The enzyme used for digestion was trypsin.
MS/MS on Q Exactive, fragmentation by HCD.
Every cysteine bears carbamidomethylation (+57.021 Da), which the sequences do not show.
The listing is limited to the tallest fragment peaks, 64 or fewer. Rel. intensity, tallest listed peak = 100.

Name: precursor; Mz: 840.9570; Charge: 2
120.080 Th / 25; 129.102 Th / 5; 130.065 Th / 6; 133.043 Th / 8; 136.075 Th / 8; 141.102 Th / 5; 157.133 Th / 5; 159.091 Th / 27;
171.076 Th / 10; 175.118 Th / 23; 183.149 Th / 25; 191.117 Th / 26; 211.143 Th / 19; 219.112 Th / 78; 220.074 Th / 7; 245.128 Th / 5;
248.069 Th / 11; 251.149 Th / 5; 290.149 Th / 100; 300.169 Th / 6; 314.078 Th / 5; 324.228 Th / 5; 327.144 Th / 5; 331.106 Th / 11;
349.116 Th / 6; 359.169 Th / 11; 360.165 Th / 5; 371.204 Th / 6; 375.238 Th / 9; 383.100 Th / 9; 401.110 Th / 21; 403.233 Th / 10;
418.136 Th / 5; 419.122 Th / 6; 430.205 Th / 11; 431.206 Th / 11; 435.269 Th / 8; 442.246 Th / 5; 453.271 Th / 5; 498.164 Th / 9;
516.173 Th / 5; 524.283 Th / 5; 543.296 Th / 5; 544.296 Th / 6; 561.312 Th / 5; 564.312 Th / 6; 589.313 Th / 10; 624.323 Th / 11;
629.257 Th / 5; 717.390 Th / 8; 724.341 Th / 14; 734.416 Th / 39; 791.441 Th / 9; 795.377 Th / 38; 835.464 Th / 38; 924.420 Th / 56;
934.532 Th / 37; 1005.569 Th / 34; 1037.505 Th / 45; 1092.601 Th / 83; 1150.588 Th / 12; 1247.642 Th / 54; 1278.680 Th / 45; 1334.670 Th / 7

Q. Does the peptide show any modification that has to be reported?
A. No modifications to list.

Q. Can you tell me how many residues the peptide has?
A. Number of residues: 15.

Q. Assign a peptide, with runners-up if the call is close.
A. AFALWSAVTPLTFTR
Estimated confidence: confident, 99%
Alternative assignments: nothing close

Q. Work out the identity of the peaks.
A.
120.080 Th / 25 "immonium F"; 129.102 Th / 5 "n/a"; 130.065 Th / 6 "n/a"; 133.043 Th / 8 "n/a"; 136.075 Th / 8 "n/a"; 141.102 Th / 5 "n/a"; 157.133 Th / 5 "n/a"; 159.091 Th / 27 "immonium W";
171.076 Th / 10 "n/a"; 175.118 Th / 23 "y1"; 183.149 Th / 25 "internal PL-CO"; 191.117 Th / 26 "a2"; 211.143 Th / 19 "internal PL"; 219.112 Th / 78 "b2"; 220.074 Th / 7 "n/a"; 245.128 Th / 5 "n/a";
248.069 Th / 11 "n/a"; 251.149 Th / 5 "n/a"; 290.149 Th / 100 "b3"; 300.169 Th / 6 "internal LW"; 314.078 Th / 5 "n/a"; 324.228 Th / 5 "n/a"; 327.144 Th / 5 "n/a"; 331.106 Th / 11 "n/a";
349.116 Th / 6 "n/a"; 359.169 Th / 11 "n/a"; 360.165 Th / 5 "n/a"; 371.204 Th / 6 "internal ALW"; 375.238 Th / 9 "a4"; 383.100 Th / 9 "n/a"; 401.110 Th / 21 "n/a"; 403.233 Th / 10 "b4";
418.136 Th / 5 "n/a"; 419.122 Th / 6 "n/a"; 430.205 Th / 11 "n/a"; 431.206 Th / 11 "n/a"; 435.269 Th / 8 "n/a"; 442.246 Th / 5 "n/a"; 453.271 Th / 5 "n/a"; 498.164 Th / 9 "n/a";
516.173 Th / 5 "n/a"; 524.283 Th / 5 "y4"; 543.296 Th / 5 "n/a"; 544.296 Th / 6 "n/a"; 561.312 Th / 5 "n/a"; 564.312 Th / 6 "n/a"; 589.313 Th / 10 "b5"; 624.323 Th / 11 "n/a";
629.257 Th / 5 "n/a"; 717.390 Th / 8 "y6-NH3"; 724.341 Th / 14 "n/a"; 734.416 Th / 39 "y6"; 791.441 Th / 9 "n/a"; 795.377 Th / 38 "n/a"; 835.464 Th / 38 "y7"; 924.420 Th / 56 "n/a";
934.532 Th / 37 "y8"; 1005.569 Th / 34 "y9"; 1037.505 Th / 45 "n/a"; 1092.601 Th / 83 "y10"; 1150.588 Th / 12 "n/a"; 1247.642 Th / 54 "n/a"; 1278.680 Th / 45 "y11"; 1334.670 Th / 7 "n/a"
Likely also present: CSTSPLLEACEFLR (2+, m/z 841.89): 248.07 (b2) | 349.12 (b3) | 435.27 (y3) | 564.31 (y4) | 724.34 (y5) | 795.38 (y6) | 924.42 (y7) | 1037.51 (y8) | 1150.59 (y9) | 1247.64 (y10) | 1334.67 (y11)